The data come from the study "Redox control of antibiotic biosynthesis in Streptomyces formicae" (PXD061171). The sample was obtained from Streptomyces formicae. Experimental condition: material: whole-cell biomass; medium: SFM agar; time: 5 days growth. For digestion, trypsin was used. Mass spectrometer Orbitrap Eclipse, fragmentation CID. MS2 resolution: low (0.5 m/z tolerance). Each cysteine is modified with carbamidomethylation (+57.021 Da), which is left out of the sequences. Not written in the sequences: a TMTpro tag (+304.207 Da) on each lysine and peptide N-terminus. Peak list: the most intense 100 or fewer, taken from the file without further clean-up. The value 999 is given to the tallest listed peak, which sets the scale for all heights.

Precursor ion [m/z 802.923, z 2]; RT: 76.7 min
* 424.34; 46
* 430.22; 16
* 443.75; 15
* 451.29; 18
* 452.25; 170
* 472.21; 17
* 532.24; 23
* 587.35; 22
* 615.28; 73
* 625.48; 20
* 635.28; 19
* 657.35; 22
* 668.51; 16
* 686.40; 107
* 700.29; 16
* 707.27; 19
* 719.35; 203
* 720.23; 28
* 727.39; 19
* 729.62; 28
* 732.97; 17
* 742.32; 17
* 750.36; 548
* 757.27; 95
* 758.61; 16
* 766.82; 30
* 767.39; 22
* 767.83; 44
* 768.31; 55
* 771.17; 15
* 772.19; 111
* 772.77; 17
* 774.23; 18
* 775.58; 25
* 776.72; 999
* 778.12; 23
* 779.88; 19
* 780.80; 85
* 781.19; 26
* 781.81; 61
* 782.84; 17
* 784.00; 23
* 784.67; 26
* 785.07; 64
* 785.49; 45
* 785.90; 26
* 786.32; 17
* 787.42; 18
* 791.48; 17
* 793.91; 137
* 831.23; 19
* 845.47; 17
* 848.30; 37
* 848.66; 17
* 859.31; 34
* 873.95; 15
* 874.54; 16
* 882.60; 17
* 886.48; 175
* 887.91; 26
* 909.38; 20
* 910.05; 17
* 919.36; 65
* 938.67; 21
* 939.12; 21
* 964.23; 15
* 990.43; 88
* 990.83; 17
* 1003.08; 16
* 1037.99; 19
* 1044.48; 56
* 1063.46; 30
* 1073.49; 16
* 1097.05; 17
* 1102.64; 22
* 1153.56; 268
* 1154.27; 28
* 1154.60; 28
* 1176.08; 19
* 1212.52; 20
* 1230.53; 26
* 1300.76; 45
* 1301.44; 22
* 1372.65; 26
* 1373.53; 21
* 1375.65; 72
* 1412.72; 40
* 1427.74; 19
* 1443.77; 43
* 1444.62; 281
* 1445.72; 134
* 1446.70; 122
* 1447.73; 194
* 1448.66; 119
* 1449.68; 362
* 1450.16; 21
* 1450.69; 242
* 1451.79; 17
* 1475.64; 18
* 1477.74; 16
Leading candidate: FYAAEGTWTVR [secure]
Mods: only the fixed ones; Elemental formula: C69[13C]7H110N16[15N]2O20; Explained intensity: 25%; Cleavages seen: 7 of 10; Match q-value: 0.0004; Order taken from the database: G6-T7, T9-R11
Peak labels: a1 424.34, b1 452.25, a2 587.35, b2 615.28, b3 686.40, y6 719.35, y6 13C 720.23, b4 757.27, prec-H2O²⁺ 793.91, y7 848.30, b5 886.48, y8 919.36, y9 990.43, b7 1044.48, y10 1153.56, b8-H2O 1212.52, b8 1230.53, b10-H2O 1412.72